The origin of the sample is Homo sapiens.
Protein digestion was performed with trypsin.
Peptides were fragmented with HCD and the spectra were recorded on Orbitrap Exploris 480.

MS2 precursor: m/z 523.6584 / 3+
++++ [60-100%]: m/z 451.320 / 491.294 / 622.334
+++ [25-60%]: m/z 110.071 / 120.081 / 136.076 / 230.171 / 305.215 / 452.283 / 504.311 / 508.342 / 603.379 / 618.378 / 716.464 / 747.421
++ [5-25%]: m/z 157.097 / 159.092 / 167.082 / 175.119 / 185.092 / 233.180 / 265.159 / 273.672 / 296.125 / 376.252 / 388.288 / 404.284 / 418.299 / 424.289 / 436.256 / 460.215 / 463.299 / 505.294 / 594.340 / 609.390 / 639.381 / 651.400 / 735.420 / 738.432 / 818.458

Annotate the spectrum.
y1 +K(+304.21) at 451.32 | y2 +G at 508.34 | y3 +T at 609.39 | b1 +(+304.21)-A at 376.25 | b2 +Q at 504.31 | b3 +V at 603.38 | b4 +L at 716.46 | whole tag at 305.22

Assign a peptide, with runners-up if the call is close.
(+304.21)-AQVLMLTGK(+304.21) - firm, 99%

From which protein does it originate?
Tetratricopeptide repeat protein 5 (TTC5, Q8N0Z6), residues 68 to 76.

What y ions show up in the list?
y1, y2 and y3.

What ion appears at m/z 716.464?
That's b4 at m/z 716.464, in other words the first 4 residues (AQVL), charge 1+.